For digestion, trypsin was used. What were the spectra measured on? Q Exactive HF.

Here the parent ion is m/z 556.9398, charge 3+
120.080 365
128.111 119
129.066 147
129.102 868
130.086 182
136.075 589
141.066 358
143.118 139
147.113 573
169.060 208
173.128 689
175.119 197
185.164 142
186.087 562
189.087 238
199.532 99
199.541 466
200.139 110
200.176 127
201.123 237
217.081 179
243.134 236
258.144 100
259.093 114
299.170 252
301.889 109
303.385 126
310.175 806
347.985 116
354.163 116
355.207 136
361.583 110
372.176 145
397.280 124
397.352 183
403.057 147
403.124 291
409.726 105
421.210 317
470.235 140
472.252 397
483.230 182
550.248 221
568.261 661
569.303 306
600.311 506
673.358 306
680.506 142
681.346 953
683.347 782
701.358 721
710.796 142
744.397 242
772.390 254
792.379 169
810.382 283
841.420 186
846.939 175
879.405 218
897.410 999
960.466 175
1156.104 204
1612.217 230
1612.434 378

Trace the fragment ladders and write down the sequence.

From precursor m/z 556.9398 and charge 3+, the neutral mass comes to 1667.798 Da.

The y ions, taken from the C-terminus, build up from water plus a proton (19.018):
y1 147.113: +128.095 = K
y2 310.175: +163.062 = Y
y4 568.261: +258.086 = perhaps E + E
y5 681.346: +113.085 = L/I
y6 810.382: +129.036 = E
y7 897.410: +87.028 = S
Delta mass, final y ion to intact peptide (MH+): 771.39 = an unread stretch

Reading from the N-terminal end, the b series starts at a proton (1.007):
b2 201.123: +200.116 = tentatively L/I + S, or T + V, order unknown
b4 472.252: +271.129 = tentatively D + R, order unknown
b5 600.311: +128.059 = Q
b6 701.358: +101.047 = T
b7 772.390: +71.032 = A

From these steps alone: [200.116][271.129]QTASEL[258.086]YK. L = Leu or Ile.

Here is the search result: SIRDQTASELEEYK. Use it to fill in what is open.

200.116 = SI (calculated 200.116)
271.129 = RD (calculated 271.128)
258.086 = EE (calculated 258.085)
Total: 1667.800 Da calculated, 1667.798 Da from the precursor.

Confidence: secure
Fragment annotation: y1-H2O+ (129.102), y1-NH3+ (130.086), imm Y (136.075), y1+ (147.113), a2+ (173.128), int SE-CO (189.087), b2+ (201.123), int SE (217.081), int EL (243.134), int EE (259.093), y2+ (310.175), int ELE-H2O (354.163), int ELE (372.176), y3-H2O+ (421.210), b4+ (472.252), y4-H2O+ (550.248), y4+ (568.261), b5+ (600.311), a6+ (673.358), y5+ (681.346), b6-H2O+ (683.347), b6+ (701.358), a7+ (744.397), b7+ (772.390), y6-H2O+ (792.379), y6+ (810.382), b8-H2O+ (841.420), y7-H2O+ (879.405), y7+ (897.410)
Further peaks fit a co-eluting peptide: ANLVEQDDLVVDHAK, charge 3, m/z 555.95; its peaks: b2+ (186.087), b3+ (299.170), y3+ (355.207), y4+ (470.235), y5+ (569.303)